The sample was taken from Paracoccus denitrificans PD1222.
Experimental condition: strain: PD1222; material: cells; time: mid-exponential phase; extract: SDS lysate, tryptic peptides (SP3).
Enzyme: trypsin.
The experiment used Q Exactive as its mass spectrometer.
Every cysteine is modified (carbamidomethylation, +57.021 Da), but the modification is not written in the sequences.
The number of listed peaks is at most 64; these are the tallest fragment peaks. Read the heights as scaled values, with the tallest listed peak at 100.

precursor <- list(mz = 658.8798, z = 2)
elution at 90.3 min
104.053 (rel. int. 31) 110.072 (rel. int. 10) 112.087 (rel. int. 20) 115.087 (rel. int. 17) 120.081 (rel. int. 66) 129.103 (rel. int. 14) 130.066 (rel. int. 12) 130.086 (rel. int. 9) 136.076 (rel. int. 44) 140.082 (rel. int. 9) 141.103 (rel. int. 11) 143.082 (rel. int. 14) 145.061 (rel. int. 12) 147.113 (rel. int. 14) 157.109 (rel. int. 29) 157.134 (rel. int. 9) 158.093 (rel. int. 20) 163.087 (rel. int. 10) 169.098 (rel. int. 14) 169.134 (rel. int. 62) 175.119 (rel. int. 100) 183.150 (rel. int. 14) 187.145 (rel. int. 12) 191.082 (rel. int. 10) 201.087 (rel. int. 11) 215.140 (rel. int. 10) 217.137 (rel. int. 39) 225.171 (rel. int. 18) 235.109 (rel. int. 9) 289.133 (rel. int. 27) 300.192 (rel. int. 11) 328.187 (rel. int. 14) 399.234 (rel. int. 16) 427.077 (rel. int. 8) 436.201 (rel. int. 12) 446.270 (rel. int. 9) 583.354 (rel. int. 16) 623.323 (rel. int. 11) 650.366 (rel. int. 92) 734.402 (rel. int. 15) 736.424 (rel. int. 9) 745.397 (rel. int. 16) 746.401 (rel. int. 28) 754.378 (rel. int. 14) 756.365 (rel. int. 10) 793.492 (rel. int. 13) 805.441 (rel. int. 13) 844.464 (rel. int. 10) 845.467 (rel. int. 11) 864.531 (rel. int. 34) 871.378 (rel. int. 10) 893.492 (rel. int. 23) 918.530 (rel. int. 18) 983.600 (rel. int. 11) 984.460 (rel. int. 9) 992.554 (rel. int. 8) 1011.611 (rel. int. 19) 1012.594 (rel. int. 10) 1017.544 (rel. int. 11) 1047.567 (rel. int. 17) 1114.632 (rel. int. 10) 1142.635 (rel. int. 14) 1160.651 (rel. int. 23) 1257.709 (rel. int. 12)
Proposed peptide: RIEIAPLAFMR
Chance of being right: 99%
Modifications: none | Theoretical neutral mass: 1315.7435 Da | Matched intensity: 49% | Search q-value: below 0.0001 | From protein: PhoH-like protein (Pden_3692, A1B8B5) | Protein positions: 229-239 | Taxon: Paracoccus denitrificans | Neutral mass: 1315.745 Da
Fragment assignments:
175.119,y1
734.402,y6
805.441,y7
918.530,y8
1047.567,y9
1160.651,y10
399.234,b3
583.354,b5
793.492,b7
864.531,b8
1142.635,b10
157.109,y1-H2O
158.093,y1-NH3
289.133,y2-NH3
436.201,y3-NH3
650.366,parent-NH3²⁺
141.103,int. AP-CO
169.098,int. AP
104.053,immonium M
112.087,immonium R-NH3
120.081,immonium F